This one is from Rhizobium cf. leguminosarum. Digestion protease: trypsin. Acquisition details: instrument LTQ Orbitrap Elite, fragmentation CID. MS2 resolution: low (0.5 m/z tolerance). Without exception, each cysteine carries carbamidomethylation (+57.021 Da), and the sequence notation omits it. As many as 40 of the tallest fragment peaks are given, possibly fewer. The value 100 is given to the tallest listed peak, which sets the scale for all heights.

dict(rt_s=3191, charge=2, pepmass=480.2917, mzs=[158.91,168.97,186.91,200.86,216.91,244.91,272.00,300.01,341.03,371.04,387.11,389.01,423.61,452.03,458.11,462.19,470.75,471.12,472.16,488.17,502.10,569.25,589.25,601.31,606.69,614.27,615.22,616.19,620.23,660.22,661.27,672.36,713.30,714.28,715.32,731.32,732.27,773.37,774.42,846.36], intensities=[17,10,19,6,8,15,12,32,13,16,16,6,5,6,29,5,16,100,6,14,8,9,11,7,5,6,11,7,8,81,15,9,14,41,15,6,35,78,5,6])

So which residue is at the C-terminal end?
Lysine, K.

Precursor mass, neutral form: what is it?
Evaluating 2 × (m/z − 1.00728) gives 958.569 Da.

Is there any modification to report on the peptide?
No modifications to list.

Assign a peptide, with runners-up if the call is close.
SVTALVELK
How sure: confident, 99%

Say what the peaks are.
158.91 (a2); 168.97 (b2-H2O); 186.91 (b2); 244.91 (y4++); 341.03 (b4-H2O); 371.04 (y3-H2O); 387.11 (y7++); 389.01 (y3); 471.12 (precursor-H2O++); 488.17 (y4); 601.31 (y5); 672.36 (y6); 773.37 (y7); 774.42 (y7 isotope)

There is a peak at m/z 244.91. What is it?
What appears at m/z 244.91 is y4++, namely the last 4 residues (VELK), charge 2+.

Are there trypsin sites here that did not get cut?
No missed cleavages.

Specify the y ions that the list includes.
y3, y4, y5, y6 and y7.

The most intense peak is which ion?
The annotation at m/z 471.12 is precursor-H2O++, which stands for the whole peptide after loss of water.